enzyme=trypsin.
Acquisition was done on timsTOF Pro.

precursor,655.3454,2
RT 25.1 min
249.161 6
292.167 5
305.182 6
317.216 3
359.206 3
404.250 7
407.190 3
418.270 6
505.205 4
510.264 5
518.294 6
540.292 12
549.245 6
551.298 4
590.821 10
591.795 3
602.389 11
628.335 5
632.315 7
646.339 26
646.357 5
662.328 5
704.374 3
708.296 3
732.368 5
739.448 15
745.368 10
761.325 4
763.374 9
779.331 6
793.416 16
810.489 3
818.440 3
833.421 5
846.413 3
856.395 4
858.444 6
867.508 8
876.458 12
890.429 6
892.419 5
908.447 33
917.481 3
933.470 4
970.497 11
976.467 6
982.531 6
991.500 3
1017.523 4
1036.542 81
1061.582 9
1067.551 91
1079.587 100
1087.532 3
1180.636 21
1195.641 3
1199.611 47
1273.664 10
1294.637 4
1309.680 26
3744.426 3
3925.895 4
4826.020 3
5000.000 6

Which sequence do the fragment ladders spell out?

Precursor at m/z 655.3454 and 2+, hence neutral mass 1308.676 Da.

Take water plus a proton (19.018) as the start and read the y series from the C-terminus:
y 317.216: +298.198 = unidentified residues
y 418.270: +101.054 = T
y 602.389: +184.119 = a gap that may be A + L/I (this step gives no order)
y 739.448: +137.059 = H
y 810.489: +71.041 = A
y 867.508: +57.019 = G
y 982.531: +115.023 = D
y 1079.587: +97.056 = P
y 1180.636: +101.049 = T
From the last y ion to the intact peptide (MH+): 129.05 = E

b series, read from the N-terminus, starting from a proton (1.007):
b 708.296: +707.289 = unidentified residues
b 779.331: +71.035 = A
b 892.419: +113.088 = L/I

From these steps alone: ETPDGAHALT[298.198 Da]. L stands for leucine or isoleucine, which have the same mass.

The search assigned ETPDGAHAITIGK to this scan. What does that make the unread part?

298.198 Da is IGK, whose residues add up to 298.200.
Peptide mass: 1308.667 Da (calculated).

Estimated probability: 99%
Annotated peaks:
| m/z | ion |
|---|---|
| 317.216 | y3 |
| 418.270 | y4 |
| 540.292 | y11(2+) |
| 549.245 | int PDGAHA |
| 590.821 | y12(2+) |
| 602.389 | y6 |
| 646.339 | prec-18(2+) |
| 708.296 | b7 |
| 739.448 | y7 |
| 761.325 | b8-18 |
| 779.331 | b8 |
| 810.489 | y8 |
| 867.508 | y9 |
| 892.419 | b9 |
| 982.531 | y10 |
| 1061.582 | y11-18 |
| 1079.587 | y11 |
| 1180.636 | y12 |
| 1309.680 | prec |